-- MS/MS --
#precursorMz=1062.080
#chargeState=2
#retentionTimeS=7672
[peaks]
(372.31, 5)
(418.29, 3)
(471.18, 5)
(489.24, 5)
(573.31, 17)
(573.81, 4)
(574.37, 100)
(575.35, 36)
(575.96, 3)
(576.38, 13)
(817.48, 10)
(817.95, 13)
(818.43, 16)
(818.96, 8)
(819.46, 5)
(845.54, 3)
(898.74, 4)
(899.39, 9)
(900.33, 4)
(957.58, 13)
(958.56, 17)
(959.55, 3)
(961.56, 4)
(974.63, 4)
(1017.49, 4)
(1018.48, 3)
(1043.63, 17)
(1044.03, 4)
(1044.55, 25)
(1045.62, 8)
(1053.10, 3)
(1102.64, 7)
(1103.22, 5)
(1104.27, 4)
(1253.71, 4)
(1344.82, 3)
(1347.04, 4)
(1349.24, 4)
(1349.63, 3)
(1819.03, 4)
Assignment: [+304.2054]-IGQLEEQLEQEAK[+304.2054]
Reliability: highly likely, 90%
Calculated monoisotopic mass: 2122.1731 Da | Intensity explained: 12% | Bond coverage: 5 of 12 | Protein match: Myosin-10 (Myh10, Q9JLT0) | Residues: 1823-1835 | Protein's organism: Rattus norvegicus | Precursor neutral mass: 2122.145 Da | Stretches of unproven order: G2-E5, L8-E9, Q10-K13
Matched peaks:
ion	m/z
b1+	418.29
b5+	845.54
b6+	974.63
b7+	1102.64
b9+	1344.82
b6-NH3+	957.58
a5+	817.48
precursor-H2O++	1053.10

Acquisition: The origin of the sample is Rattus norvegicus. Conditions of this sample: strain: Sprague Dawley; material: primary neonatal cardiomyocytes; treatment: anti-Flag immunoprecipitation; medium: DMEM/F12 with 10% fetal bovine serum; mixed conditions: 3 Flag-MEF2A transfected and 3 non-transfected control IPs. The proteins had been digested by trypsin. Instrument used: Orbitrap Fusion. Fragmentation used: CID. MS2 resolution: low (0.5 m/z tolerance).